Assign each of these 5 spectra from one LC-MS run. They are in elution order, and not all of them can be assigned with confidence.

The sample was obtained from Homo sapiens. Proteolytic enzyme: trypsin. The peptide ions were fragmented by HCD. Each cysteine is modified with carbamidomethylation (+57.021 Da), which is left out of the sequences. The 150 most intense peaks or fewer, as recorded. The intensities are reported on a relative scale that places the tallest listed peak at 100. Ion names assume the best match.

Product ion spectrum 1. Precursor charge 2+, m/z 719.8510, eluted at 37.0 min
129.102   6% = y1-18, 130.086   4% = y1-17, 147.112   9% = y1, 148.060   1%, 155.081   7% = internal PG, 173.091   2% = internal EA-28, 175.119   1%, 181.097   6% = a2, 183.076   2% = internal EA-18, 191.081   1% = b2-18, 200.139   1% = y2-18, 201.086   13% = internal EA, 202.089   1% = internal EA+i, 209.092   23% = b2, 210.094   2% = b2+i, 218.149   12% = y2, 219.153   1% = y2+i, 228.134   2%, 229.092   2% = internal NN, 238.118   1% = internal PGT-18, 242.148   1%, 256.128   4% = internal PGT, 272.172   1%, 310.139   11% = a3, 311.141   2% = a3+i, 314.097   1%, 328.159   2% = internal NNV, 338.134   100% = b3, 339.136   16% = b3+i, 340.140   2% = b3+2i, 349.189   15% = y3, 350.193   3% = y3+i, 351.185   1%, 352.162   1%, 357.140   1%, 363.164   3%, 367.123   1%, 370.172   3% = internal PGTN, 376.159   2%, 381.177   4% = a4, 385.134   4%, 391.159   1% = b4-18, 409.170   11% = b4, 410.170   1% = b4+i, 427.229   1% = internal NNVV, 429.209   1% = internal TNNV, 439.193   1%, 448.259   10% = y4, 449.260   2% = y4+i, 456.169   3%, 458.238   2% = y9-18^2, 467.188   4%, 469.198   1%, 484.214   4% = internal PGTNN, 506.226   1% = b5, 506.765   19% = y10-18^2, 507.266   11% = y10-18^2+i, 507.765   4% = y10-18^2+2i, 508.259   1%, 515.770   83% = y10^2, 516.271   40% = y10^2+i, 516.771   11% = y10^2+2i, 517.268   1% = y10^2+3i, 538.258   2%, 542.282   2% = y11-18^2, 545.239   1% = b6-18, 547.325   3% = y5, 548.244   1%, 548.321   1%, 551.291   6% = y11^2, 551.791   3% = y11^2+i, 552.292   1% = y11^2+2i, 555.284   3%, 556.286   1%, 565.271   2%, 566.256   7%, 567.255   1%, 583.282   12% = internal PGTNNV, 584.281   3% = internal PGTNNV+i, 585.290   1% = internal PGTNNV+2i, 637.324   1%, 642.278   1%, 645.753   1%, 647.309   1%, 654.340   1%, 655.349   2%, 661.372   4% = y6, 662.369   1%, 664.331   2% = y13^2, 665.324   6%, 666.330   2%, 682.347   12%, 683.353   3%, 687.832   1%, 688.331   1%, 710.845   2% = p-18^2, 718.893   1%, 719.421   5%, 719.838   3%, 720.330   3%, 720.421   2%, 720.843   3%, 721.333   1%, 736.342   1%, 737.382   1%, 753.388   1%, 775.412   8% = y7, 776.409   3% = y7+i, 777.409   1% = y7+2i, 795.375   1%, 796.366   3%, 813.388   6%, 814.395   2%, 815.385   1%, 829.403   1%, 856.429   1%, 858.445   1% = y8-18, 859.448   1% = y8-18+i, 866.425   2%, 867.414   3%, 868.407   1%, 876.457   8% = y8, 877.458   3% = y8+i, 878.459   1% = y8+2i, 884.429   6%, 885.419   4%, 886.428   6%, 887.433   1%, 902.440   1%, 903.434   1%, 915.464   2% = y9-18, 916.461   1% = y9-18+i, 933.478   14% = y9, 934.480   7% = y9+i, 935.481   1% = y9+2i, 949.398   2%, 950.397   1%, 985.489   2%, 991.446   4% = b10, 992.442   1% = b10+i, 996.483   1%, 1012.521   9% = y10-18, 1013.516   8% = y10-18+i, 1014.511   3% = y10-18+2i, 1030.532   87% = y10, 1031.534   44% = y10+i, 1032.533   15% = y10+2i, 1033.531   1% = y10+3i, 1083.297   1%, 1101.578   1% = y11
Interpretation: (pyro)-QPEAPGTNNVVMAK
Est. probability: 0.99

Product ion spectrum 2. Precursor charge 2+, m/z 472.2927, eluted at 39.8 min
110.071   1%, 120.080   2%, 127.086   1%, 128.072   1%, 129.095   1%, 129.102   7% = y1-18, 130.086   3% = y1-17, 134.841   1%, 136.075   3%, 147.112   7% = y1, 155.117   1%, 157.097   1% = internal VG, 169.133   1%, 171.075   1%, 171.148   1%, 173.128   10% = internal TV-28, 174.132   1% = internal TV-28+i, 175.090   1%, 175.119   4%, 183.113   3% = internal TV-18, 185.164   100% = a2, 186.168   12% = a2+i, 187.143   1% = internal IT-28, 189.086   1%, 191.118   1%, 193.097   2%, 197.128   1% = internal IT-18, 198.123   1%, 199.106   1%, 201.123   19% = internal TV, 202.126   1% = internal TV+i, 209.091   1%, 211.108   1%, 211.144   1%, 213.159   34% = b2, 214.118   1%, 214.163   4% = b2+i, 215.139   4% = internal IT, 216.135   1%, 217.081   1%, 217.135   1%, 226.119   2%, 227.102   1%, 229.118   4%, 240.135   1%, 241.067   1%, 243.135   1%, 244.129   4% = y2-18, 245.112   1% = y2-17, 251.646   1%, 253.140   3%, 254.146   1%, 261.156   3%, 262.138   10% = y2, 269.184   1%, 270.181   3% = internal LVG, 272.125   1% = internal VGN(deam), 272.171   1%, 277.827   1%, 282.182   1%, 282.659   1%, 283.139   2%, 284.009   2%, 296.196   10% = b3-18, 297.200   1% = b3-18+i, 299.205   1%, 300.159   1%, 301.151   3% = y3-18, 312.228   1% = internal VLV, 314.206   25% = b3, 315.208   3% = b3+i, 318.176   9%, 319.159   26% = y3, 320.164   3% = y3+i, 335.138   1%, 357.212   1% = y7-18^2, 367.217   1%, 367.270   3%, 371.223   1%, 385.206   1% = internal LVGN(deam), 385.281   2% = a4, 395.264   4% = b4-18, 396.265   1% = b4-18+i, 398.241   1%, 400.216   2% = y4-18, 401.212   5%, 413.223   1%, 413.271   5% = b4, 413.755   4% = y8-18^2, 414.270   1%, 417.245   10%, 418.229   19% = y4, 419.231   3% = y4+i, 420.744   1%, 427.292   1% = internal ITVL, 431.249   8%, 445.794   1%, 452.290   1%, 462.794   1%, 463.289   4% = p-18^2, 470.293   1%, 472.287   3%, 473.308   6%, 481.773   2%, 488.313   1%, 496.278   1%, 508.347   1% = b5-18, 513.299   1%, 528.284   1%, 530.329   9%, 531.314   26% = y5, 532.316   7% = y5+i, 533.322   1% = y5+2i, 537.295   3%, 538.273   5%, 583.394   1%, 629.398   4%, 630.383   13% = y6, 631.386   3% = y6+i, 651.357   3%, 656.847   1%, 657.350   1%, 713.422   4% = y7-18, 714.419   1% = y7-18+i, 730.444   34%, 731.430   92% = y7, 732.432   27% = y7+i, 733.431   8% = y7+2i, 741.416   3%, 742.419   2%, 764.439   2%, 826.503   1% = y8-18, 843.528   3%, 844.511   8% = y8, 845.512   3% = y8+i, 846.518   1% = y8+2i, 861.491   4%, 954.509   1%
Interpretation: VITVLVGN(deam)K
Est. probability: 0.99

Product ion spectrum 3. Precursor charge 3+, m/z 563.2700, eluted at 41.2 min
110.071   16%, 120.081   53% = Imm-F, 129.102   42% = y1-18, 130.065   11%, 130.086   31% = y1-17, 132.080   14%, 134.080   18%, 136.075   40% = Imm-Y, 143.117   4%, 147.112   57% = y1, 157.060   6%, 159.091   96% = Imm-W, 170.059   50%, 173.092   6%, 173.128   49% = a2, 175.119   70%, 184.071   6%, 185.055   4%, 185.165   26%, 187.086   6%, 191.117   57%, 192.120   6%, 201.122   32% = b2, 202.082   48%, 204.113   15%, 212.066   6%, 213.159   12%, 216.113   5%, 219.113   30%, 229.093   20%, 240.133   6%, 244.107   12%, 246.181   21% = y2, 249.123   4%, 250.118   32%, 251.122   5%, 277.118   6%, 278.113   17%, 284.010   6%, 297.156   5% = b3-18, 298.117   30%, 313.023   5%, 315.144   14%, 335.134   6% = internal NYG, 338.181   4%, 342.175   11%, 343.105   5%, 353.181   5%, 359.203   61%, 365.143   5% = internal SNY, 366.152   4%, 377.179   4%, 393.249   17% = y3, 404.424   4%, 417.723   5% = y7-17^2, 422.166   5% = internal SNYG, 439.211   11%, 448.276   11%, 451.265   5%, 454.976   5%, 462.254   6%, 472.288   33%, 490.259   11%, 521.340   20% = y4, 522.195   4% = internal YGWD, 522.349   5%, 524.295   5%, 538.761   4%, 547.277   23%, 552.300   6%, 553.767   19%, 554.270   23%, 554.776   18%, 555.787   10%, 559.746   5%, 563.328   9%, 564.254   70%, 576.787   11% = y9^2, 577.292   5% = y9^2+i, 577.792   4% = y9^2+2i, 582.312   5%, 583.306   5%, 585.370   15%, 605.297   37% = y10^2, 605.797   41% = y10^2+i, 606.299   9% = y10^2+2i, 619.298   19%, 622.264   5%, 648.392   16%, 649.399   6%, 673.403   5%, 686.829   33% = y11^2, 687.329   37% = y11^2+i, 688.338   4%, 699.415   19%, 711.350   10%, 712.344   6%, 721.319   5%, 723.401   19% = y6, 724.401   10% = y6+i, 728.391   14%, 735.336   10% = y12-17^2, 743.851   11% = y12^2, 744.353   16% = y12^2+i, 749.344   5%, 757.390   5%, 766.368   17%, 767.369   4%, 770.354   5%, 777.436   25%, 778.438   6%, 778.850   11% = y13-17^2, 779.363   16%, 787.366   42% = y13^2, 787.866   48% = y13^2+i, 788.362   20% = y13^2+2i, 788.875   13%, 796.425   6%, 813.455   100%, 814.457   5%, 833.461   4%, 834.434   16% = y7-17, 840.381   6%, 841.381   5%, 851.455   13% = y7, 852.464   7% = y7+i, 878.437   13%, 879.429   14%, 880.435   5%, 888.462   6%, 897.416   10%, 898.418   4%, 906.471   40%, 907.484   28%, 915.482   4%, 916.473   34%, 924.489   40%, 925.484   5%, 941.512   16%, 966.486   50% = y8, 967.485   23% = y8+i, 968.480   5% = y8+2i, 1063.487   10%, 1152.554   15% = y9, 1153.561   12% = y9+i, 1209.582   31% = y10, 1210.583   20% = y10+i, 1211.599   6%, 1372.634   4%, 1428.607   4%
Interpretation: ISNYGWDQSDKFVK via the M+1 peak
Est. probability: 0.70
Close rivals: ISN(deam)YGWDQSDKFVK 0.20
Either deamidation, or the instrument picked a heavier isotope.

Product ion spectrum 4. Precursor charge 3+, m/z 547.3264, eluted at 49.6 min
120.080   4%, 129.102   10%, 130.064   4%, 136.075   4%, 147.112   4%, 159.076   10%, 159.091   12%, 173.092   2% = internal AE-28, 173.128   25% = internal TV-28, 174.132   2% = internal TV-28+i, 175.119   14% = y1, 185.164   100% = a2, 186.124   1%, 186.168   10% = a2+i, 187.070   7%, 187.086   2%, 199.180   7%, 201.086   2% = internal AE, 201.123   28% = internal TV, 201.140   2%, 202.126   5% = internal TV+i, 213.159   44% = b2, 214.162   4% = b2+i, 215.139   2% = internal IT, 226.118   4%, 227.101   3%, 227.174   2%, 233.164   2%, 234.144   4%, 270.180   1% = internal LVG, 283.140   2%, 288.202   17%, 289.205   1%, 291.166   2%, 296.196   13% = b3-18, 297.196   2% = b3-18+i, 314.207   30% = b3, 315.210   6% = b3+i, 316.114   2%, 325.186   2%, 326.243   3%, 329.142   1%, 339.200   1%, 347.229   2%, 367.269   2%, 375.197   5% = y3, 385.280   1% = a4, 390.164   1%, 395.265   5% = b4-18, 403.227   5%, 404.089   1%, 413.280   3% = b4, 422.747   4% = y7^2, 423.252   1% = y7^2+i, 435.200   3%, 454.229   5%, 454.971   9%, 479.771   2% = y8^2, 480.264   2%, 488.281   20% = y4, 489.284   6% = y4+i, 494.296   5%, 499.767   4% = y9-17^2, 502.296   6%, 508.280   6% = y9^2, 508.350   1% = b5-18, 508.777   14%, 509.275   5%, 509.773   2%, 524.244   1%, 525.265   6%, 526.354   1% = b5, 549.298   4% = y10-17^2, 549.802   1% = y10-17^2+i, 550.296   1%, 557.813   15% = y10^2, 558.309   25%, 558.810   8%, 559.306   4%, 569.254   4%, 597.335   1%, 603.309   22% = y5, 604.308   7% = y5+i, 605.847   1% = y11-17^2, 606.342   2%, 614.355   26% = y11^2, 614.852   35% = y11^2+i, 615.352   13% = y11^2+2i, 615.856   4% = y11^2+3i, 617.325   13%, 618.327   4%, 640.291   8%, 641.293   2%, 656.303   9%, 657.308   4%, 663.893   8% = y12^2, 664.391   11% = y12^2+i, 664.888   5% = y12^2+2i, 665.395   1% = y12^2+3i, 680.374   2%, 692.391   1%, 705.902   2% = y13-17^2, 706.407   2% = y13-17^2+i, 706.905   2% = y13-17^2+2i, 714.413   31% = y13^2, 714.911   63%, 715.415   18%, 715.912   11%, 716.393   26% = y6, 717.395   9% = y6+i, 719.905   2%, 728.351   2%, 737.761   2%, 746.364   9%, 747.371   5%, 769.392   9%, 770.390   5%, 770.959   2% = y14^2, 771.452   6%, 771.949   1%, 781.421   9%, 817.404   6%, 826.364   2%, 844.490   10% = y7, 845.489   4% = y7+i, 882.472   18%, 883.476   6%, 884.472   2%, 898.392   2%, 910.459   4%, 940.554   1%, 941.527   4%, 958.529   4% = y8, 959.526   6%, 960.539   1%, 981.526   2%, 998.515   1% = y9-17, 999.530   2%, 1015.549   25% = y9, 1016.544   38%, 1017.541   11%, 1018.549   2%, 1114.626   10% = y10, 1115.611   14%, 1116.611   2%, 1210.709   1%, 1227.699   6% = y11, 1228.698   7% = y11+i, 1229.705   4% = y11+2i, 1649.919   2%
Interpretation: VITVLVGNKIDLAER
Est. probability: 0.99

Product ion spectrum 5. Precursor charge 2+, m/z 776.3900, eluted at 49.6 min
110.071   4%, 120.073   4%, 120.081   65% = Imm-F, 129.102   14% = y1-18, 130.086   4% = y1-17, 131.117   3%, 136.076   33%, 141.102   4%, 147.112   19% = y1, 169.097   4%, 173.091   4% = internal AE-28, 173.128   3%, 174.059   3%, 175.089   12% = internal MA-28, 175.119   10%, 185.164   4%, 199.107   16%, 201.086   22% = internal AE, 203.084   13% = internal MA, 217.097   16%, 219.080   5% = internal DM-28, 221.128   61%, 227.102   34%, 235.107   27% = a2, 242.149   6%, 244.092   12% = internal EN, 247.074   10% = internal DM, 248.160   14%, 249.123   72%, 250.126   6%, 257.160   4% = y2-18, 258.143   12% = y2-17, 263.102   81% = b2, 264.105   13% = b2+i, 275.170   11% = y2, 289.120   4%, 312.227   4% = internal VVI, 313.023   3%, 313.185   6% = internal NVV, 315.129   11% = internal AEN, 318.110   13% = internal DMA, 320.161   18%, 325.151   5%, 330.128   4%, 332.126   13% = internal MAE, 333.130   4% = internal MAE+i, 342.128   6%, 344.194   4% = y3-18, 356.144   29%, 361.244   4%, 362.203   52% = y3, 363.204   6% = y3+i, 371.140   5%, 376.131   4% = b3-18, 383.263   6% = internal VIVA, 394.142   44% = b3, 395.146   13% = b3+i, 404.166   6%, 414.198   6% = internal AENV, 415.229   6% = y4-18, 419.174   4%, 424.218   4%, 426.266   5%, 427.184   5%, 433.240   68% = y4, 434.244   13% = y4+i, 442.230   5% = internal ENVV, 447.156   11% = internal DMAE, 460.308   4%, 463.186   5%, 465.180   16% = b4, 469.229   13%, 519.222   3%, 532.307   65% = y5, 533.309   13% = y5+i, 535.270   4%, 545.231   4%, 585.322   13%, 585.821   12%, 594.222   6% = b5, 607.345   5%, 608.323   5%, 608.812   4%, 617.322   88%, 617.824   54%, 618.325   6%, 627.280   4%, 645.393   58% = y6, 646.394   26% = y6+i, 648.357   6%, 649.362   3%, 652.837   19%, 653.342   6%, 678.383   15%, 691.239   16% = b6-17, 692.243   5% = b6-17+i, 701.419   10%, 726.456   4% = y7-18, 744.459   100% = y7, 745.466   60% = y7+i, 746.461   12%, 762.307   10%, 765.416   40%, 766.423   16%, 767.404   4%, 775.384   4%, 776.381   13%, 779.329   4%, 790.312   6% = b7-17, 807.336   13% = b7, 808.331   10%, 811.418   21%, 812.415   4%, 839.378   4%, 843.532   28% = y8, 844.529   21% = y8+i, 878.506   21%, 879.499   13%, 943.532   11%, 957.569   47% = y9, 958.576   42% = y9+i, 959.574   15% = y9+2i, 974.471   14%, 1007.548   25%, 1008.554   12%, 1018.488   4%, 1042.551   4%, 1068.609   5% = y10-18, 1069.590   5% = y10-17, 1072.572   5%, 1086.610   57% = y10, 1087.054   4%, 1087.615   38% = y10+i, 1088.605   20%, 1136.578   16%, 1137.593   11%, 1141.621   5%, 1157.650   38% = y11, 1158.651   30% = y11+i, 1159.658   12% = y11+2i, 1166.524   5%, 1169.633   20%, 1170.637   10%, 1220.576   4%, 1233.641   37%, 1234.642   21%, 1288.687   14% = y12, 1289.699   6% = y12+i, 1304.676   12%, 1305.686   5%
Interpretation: FDMAENVVIVASQK via the M+1 peak
Est. probability: 0.90